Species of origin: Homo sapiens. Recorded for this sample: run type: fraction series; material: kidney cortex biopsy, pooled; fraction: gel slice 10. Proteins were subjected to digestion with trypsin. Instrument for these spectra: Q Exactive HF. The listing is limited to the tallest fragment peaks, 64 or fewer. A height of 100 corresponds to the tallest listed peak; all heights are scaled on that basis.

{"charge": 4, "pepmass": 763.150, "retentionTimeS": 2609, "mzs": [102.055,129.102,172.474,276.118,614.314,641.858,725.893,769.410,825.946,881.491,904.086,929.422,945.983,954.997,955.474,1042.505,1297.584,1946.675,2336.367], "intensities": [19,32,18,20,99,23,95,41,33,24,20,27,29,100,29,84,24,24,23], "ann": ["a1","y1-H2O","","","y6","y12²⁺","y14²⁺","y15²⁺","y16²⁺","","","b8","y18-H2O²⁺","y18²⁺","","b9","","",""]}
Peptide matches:
- EINAREESLVEELSPASEKKPVPPSEGK, 90%
Modifications: none
Elemental formula: C131H217N35O48
Calculated mass: 3048.5615 Da
Share of listed intensity explained: 76%
Source protein: Bcl-2-like protein 13 (BCL2L13, Q9BXK5)
Neutral mass: 3048.571 Da
Residues whose order the peaks leave open: E1-S8, P15-A16, S17-V22, P23-K28